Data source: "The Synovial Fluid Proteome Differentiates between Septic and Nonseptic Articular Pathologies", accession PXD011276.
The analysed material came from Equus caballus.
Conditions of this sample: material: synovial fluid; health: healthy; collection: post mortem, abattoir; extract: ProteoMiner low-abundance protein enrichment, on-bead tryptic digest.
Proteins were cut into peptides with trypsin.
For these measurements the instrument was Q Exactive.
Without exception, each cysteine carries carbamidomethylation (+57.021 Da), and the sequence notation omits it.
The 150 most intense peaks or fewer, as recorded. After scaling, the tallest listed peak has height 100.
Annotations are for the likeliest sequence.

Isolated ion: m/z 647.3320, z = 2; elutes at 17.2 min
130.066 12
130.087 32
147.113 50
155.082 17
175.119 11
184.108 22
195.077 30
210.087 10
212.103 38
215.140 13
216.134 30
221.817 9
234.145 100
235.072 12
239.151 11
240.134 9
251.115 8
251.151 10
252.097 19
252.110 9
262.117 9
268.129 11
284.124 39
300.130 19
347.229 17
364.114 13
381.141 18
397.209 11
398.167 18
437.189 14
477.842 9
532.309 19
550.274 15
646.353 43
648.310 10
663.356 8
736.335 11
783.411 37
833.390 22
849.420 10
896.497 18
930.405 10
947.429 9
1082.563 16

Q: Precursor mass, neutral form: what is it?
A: 1292.649 Da, calculated as (m/z − 1.00728) × 2.

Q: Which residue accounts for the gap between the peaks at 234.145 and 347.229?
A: The step is 113.084; leucine or isoleucine (L/I) has residue mass 113.084 and matches it.

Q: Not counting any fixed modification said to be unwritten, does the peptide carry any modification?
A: No, none.

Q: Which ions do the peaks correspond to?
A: y1-NH3 = 130.087, y1 = 147.113, internal PG = 155.082, a2 = 184.108, b2-NH3 = 195.077, b2 = 212.103, y2-H2O = 216.134, y2 = 234.145, b3-H2O = 251.115, internal LH = 251.151, b3-NH3 = 252.097, internal HN = 252.110, internal PGE = 284.124, internal NGQ = 300.130, y3 = 347.229, b4-NH3 = 381.141, internal PGEL = 397.209, b4 = 398.167, internal HNGQ = 437.189, y5 = 532.309, internal PGELHN = 648.310, y7 = 783.411, y8 = 896.497, b9-NH3 = 930.405, b9 = 947.429, y10 = 1082.563

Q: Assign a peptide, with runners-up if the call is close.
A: NPGELHNGQISK
Probability correct: 99%